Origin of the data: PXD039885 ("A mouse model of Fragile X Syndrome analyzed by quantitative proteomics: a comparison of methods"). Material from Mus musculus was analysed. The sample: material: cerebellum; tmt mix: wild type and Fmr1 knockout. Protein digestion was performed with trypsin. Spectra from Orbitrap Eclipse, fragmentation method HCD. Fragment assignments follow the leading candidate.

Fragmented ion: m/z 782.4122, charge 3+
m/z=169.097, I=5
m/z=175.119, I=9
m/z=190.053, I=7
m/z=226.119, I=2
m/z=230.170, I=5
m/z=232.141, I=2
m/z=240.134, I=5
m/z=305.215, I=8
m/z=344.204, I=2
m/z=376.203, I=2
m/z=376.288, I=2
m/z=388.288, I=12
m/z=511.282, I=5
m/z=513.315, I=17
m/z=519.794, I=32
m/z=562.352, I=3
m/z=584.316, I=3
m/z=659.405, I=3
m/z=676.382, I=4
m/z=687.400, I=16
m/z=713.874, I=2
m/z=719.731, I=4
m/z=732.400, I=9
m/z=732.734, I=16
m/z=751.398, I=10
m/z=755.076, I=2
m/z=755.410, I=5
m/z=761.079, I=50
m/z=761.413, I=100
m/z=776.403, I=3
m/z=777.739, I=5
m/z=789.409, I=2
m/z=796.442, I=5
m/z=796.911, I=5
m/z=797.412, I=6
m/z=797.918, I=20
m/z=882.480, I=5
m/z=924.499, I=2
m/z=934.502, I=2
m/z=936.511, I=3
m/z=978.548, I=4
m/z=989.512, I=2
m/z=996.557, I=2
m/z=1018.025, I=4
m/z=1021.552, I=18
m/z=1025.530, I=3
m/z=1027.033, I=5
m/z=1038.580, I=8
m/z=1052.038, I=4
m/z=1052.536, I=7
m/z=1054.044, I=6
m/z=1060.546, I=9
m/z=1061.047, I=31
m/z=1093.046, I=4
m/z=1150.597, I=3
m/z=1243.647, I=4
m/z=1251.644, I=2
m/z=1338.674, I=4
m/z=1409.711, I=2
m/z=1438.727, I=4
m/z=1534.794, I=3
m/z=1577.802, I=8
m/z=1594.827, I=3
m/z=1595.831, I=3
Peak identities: 175.119 y1; 190.053 b1; 232.141 y2; 240.134 int. PAA; 305.215 intact tag; 376.203 b3²⁺; 511.282 y10-NH3²⁺; 513.315 y5; 519.794 y10²⁺; 584.316 y11²⁺; 659.405 int. EK(+304.21)P; 676.382 y17³⁺; 687.400 b3-CH4SO; 713.874 y14²⁺; 751.398 b3; 761.079 prec-CH4SO³⁺; 761.413 prec-CH4SO³⁺+i; 776.403 prec-H2O³⁺; 789.409 y16-NH3²⁺; 796.442 y8-NH3; 797.918 y16²⁺; 924.499 y9-NH3; 1021.552 y10-NH3; 1038.580 y10; 1150.597 y11-NH3; 1243.647 b9-CH4SO; 1251.644 y12-NH3; 1338.674 y13-NH3; 1409.711 y14-NH3; 1577.802 y16-NH3; 1594.827 y16; 1595.831 y16+i
Call: (+42.01)-M(+15.99)EK(+304.21)PAASTEPQGSRPALGR
P(correct): 0.90
Other contenders: none close
Modifications: acetylation on the N-terminus, oxidation on M1 and a TMTpro tag on K3
Cleavages seen: 9 of 18
Protein: START domain-containing protein 10 (Stard10, Q9JMD3)
Protein's organism: Mus musculus
Precursor neutral mass: 2344.215 Da